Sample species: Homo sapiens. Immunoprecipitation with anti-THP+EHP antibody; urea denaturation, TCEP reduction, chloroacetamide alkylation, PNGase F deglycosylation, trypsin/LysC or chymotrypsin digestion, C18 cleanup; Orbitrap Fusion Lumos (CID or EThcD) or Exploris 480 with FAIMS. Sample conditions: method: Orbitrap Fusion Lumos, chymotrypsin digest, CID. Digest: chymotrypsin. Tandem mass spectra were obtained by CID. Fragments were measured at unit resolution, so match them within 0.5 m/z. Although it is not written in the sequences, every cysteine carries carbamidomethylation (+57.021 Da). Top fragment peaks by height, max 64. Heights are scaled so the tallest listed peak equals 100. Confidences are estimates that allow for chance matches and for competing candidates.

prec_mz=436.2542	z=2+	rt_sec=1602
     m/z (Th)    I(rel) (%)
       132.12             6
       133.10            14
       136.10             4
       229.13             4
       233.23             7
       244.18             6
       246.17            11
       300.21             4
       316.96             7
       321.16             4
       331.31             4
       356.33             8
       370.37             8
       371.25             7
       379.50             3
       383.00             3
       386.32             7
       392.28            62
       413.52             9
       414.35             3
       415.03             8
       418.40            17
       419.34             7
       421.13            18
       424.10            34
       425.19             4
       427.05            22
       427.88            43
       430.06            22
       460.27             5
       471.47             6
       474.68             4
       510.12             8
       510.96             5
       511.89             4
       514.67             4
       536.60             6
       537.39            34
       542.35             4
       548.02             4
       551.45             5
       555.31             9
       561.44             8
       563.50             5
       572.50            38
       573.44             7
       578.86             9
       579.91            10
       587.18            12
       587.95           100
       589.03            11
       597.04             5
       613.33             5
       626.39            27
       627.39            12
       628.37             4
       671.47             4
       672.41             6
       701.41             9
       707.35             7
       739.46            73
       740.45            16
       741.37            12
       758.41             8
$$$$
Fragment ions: y1 133.10, y2 246.17, y5 572.50, y6 701.41, y7 758.41, b5 555.31, b6 626.39, b7 739.46, y2-NH3 229.13, b5-H2O 537.39, y5 M+1 573.44, b6 M+1 627.39
Best candidate: LGERVALN
Estimated probability: 99%
Other contenders: none in contention
Formula: C37H66N12O12
Mass error: +1.8 ppm
Backbone bonds with an ion: 6 of 7
Source protein: Nicotinate-nucleotide pyrophosphorylase [carboxylating] (QPRT, Q15274)
Residues: 99-106
Measured neutral mass: 870.494 Da
Order not shown by the fragments: R4-V5